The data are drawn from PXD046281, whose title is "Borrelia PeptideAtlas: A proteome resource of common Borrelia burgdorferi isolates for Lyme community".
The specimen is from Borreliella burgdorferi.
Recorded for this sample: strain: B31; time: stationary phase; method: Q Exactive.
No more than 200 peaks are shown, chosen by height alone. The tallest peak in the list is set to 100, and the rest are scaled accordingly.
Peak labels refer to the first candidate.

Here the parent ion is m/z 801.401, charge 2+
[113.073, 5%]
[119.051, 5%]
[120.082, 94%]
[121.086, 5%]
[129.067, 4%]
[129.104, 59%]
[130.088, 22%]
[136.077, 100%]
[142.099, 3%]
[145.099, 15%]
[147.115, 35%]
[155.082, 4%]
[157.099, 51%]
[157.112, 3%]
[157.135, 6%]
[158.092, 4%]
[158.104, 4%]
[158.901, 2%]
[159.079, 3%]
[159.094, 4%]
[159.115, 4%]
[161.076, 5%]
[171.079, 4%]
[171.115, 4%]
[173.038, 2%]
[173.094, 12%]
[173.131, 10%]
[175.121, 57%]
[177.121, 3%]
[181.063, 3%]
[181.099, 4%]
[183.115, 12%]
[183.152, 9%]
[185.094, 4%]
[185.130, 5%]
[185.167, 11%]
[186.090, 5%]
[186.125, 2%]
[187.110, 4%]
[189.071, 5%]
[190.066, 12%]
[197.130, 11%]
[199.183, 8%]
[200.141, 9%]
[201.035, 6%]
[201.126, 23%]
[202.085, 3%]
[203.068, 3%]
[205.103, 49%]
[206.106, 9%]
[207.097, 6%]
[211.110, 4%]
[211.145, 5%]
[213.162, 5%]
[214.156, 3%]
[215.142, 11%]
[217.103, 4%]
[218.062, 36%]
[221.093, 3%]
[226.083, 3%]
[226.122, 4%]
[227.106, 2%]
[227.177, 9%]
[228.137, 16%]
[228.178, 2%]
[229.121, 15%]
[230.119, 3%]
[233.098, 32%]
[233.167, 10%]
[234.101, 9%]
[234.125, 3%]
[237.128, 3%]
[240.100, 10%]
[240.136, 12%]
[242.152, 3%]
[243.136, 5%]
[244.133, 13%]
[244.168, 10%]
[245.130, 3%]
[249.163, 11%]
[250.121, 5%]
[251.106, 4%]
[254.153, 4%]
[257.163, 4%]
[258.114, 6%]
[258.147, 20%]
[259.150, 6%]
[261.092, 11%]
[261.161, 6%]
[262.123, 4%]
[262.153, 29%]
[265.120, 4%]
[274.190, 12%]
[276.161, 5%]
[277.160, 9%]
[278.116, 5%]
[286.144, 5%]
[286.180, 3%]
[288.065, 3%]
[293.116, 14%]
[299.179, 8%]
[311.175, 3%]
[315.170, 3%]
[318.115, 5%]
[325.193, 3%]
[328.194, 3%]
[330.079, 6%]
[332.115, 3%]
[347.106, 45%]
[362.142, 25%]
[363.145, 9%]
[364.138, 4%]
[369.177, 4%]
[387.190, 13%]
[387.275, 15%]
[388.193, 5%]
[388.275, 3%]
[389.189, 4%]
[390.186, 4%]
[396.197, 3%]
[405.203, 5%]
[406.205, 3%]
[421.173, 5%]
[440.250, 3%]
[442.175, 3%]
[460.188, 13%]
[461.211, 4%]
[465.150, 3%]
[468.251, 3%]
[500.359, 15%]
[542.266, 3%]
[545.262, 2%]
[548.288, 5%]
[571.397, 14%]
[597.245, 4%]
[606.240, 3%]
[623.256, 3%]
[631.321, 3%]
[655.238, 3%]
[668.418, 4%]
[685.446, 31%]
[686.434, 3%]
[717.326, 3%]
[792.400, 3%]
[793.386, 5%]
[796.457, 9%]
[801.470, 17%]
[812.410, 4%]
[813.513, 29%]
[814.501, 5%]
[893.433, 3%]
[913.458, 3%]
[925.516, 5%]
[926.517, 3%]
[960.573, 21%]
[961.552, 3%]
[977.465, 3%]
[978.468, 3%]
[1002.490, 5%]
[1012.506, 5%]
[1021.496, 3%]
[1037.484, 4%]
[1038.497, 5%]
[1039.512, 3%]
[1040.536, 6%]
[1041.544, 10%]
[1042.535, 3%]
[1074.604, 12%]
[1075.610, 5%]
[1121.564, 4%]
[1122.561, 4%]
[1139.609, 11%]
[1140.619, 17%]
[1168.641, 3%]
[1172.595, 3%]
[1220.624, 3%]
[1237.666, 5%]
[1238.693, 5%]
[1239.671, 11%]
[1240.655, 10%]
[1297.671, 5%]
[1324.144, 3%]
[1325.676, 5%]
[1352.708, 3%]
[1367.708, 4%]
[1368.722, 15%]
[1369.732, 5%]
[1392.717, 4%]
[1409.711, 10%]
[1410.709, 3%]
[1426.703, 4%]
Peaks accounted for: immonium F = 120.082, immonium F isotope = 121.086, immonium Y = 136.077, y1-H2O = 157.112, y1-NH3 = 158.092, y1 = 175.121, a2 = 185.130, y2-NH3 = 257.163, y2 = 274.190, int NAL = 299.179, y3 = 387.275, y3 isotope = 388.275, int FQN = 390.186, y4 = 500.359, y5 = 571.397, y6-NH3 = 668.418, y6 = 685.446, prec-H2O++ = 792.400, y7 = 813.513, y8 = 960.573
Rank 1: [+42.0106]-LGEY[+79.9663]GFQNALIVR
Match probability: 99%
Formula: C70H109N18O23P